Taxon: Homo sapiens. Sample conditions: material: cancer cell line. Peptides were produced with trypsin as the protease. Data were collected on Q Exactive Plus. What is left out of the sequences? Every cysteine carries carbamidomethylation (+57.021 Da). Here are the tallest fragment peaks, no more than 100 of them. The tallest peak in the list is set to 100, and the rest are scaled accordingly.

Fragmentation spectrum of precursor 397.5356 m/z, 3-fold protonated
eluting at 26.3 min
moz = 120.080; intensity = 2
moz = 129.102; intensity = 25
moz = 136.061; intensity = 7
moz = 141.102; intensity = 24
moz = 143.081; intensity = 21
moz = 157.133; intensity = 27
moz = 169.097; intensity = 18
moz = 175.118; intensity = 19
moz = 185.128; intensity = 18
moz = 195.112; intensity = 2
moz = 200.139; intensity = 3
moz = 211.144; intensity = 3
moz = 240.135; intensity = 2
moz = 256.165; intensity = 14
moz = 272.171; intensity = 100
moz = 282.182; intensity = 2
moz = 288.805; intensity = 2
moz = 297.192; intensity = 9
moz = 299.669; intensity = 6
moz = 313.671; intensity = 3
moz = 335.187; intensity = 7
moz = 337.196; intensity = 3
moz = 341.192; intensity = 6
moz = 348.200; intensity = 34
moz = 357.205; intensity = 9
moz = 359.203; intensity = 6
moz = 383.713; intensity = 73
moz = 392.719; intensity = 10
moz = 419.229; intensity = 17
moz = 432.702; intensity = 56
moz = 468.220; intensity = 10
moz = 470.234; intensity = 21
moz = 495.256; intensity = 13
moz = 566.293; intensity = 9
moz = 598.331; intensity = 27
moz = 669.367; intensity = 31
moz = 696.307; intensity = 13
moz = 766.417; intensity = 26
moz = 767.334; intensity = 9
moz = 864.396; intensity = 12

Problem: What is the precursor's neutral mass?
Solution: First m/z − 1.00728, then × 3: 1189.585 Da.

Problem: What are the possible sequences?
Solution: AALAPAKES(+79.97)PR
Reliability: secure
Could also be: none found

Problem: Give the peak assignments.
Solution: internal AP-CO 141.102, b2 143.081, internal AL-CO 157.133, internal AP 169.097, y1 175.118, internal AL 185.128, internal AK 200.139, internal APA 240.135, b3 256.165, y2 272.171, internal LAP 282.182, internal PAK 297.192, y5-H3PO4++ 299.669, y6-H3PO4++ 335.187, y3-H3PO4 341.192, y7-H3PO4++ 383.713, y8-H3PO4++ 419.229, y7++ 432.702, y8++ 468.220, y4-H3PO4 470.234, y5-H3PO4 598.331, y6-H3PO4 669.367, y5 696.307, y7-H3PO4 766.417, y7 864.396

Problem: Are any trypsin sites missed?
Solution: The peptide has 1, after K7.

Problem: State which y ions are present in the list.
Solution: y1, y2, y5, y7 and y8.

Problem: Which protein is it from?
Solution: Treacle protein (TCOF1, Q13428), residues 898 to 908.

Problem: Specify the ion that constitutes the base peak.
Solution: What appears at m/z 272.171 is y2, namely the last 2 residues (PR), charge 1+.